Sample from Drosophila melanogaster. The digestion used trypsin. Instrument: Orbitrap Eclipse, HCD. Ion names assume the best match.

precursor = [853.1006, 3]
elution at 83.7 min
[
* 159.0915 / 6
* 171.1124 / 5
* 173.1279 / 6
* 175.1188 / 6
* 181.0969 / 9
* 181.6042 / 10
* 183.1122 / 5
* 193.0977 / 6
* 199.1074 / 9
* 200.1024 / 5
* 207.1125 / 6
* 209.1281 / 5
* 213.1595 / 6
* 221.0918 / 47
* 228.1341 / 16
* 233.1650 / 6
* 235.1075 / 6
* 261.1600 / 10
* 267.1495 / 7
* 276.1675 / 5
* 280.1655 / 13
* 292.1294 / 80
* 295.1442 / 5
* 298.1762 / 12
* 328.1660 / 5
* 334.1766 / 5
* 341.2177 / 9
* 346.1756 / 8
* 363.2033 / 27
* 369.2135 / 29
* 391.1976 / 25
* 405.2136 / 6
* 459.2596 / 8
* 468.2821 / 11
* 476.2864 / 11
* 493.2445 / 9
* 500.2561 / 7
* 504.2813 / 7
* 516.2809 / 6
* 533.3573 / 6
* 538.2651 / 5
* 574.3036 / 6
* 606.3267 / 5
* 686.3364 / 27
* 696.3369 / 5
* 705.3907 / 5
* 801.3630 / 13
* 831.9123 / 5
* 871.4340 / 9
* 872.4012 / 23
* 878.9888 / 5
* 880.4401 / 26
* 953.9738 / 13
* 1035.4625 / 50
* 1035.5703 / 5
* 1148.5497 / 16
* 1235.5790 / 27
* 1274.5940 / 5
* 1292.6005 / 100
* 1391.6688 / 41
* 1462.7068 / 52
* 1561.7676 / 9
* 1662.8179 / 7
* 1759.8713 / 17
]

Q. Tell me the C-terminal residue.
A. R, that is, arginine.

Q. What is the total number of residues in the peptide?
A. Peptide length = 23 residues.

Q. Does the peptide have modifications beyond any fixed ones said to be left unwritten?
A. None.

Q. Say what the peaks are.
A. y1 (175.1188), y2 (276.1675), y4 (500.2561), y5 (686.3364), y6 (801.3630), y7 (872.4012), y8 (1035.4625), y9 (1148.5497), y10 (1235.5790), y11 (1292.6005), y12 (1391.6688), y12(2+) (696.3369), y13 (1462.7068), y14 (1561.7676), y15 (1662.8179), y15(2+) (831.9123), y16 (1759.8713), y16(2+) (880.4401), y17(2+) (953.9738), b2 (221.0918), b3 (292.1294), b4 (391.1976), b5 (504.2813), y11-H2O (1274.5940), y16-H2O(2+) (871.4340), a2 (193.0977), a4 (363.2033), a5 (476.2864), AV internal (171.1124), PT-H2O internal (181.0969), PT internal (199.1074), YA-CO internal (207.1125), VI internal (213.1595), GAV internal (228.1341), IF-CO internal (233.1650), YA internal (235.1075), IF internal (261.1600), FF-CO internal (267.1495), PTV-H2O internal (280.1655), FF internal (295.1442), PTV internal (298.1762), FPT-H2O internal (328.1660), GAVI internal (341.2177), FPT internal (346.1756), PTVA internal (369.2135), PTVAV internal (468.2821), FFPT internal (493.2445), imm. W (159.0915)

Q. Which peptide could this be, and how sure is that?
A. YGAVIFFPTVAVGSIYADWSHTR
P(correct): 99%

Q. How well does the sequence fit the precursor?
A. Using the theoretical m/z of 853.1007, one obtains an error of -0.1 ppm.

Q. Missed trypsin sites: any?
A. No.

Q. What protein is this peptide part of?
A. Uncharacterized protein, isoform A (Dmel\CG45089, X2JCX4), residues 13 to 35.

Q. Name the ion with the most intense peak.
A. The ion y11 gives the peak at m/z 1292.6005; it corresponds to the last 11 residues (GSIYADWSHTR), charge 1+.